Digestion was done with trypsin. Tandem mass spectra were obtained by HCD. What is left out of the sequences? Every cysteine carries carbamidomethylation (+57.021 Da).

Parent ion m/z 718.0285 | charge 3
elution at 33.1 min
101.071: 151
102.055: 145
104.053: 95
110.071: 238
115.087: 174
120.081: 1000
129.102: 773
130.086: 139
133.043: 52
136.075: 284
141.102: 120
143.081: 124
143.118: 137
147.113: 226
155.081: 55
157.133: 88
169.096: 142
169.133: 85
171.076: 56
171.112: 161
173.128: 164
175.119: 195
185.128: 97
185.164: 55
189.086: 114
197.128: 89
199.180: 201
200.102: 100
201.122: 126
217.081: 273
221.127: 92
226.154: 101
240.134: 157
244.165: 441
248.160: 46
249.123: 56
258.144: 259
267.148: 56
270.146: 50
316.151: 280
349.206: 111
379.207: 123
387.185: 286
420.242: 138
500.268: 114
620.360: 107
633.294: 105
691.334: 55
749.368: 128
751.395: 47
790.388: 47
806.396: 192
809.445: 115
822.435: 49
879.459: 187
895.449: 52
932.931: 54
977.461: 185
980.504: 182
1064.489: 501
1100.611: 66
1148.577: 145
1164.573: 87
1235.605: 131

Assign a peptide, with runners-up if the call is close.
TDVAIAGAAM(ox)SPATGAMSIATTK (confidence 99%)

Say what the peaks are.
M immonium 104.053
y1-H2O 129.102
y1-NH3 130.086
y1 147.113
a2 189.086
int(AGA) 200.102
b2 217.081
y2 248.160
int(PAT) 270.146
b3 316.151
y3 349.206
b4 387.185
y4 420.242
b5 500.268
y6 620.360
y7 751.395
y8 822.435
y9 879.459
y10 980.504
y12 1148.577

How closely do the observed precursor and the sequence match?
Theory gives m/z 718.0257; the error is then +4.0 ppm.

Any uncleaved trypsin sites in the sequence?
No.